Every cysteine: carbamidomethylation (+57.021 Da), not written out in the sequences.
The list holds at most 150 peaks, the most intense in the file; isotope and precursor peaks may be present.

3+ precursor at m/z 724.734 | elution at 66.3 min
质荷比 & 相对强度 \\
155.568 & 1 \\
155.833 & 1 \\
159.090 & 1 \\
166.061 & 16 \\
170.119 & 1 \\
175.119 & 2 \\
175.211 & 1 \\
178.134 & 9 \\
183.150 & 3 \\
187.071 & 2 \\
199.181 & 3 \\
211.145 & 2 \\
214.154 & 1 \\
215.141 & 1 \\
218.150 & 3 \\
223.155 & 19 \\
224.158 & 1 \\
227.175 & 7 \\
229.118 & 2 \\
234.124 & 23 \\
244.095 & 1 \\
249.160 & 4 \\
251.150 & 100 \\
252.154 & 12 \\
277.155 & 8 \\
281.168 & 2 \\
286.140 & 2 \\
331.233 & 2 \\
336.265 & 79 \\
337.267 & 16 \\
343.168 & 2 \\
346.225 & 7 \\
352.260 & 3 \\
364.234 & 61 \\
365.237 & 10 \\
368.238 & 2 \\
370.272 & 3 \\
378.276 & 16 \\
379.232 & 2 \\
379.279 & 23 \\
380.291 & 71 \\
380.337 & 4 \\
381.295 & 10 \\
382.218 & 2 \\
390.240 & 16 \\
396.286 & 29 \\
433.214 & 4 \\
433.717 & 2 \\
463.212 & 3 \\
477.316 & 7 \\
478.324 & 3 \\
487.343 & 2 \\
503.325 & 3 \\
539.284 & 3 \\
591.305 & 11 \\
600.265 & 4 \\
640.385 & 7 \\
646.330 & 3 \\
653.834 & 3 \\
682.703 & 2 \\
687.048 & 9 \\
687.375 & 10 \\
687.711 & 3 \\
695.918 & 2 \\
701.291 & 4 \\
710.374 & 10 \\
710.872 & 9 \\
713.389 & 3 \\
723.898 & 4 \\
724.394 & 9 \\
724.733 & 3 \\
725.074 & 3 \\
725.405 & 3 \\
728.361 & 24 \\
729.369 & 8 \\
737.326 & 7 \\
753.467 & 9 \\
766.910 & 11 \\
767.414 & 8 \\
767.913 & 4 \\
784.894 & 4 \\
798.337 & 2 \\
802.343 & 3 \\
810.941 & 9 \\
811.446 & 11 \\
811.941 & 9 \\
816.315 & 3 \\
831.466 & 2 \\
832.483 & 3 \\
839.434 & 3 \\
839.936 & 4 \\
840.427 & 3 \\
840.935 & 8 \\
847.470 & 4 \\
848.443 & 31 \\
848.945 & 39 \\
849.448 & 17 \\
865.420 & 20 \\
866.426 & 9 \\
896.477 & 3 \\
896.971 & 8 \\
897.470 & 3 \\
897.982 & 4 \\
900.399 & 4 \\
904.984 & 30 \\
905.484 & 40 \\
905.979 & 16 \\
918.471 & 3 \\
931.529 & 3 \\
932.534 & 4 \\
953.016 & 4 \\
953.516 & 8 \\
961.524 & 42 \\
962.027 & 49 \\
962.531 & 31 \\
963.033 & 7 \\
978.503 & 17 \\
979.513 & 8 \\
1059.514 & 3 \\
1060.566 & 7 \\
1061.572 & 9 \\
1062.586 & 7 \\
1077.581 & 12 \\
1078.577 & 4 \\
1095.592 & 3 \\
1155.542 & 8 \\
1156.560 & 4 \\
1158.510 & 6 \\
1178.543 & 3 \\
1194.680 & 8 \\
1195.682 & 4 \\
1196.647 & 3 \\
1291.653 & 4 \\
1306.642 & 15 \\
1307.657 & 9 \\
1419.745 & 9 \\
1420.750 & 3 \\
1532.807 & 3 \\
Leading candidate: LHLIYLINDVLHHCQRK
How sure: 99%
Monoisotopic mass: 2171.1786 Da
Matched intensity: 60%
Bond coverage: 11 of 16
Protein: Calcium homeostasis endoplasmic reticulum protein (CHERP, Q8IWX8)
Order not fixed by the main ion series: L1-H2, N8-D9, C14-K17
Fragment matches:
mz,ion
199.181,internal LI-CO
223.155,a2
224.158,a2 13C
227.175,internal LI
249.160,internal IY-CO
251.150,b2
252.154,b2 13C
277.155,internal IY
346.225,b3-H2O
364.234,b3
365.237,b3 13C
368.238,b6-H2O^2
390.240,internal LIY
433.214,y6^2
433.717,y6^2 13C
477.316,b4
478.324,b4 13C
503.325,internal LIYL
539.284,y8^2
591.305,y4
640.385,b5
653.834,y10^2
710.374,y11^2
710.872,y11^2 13C
724.733,precursor^3
725.074,precursor^3 13C
725.405,precursor^3 13C2
728.361,y5
729.369,y5 13C
753.467,b6
766.910,y12^2
767.414,y12^2 13C
767.913,y12^2 13C2
839.434,y13-H2O^2
839.936,y13-NH3^2
848.443,y13^2
848.945,y13^2 13C
849.448,y13^2 13C2
865.420,y6
866.426,y6 13C
896.477,y14-NH3^2
904.984,y14^2
905.484,y14^2 13C
905.979,y14^2 13C2
953.016,y15-NH3^2
953.516,y15-NH3^2 13C
961.524,y15^2
962.027,y15^2 13C
962.531,y15^2 13C2
963.033,y15^2 13C3
978.503,y7
979.513,y7 13C
1077.581,y8
1078.577,y8 13C
1194.680,b10
1195.682,b10 13C
1306.642,y10
1419.745,y11
1420.750,y11 13C
1532.807,y12

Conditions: The origin of the sample is Homo sapiens. The sample: strain: U2OS; treatment: hydroxyurea; time: 2 h; extract: His10-SUMO-2 conjugate purification (denaturing). Digestion protease: trypsin. For these spectra the fragmentation method was HCD.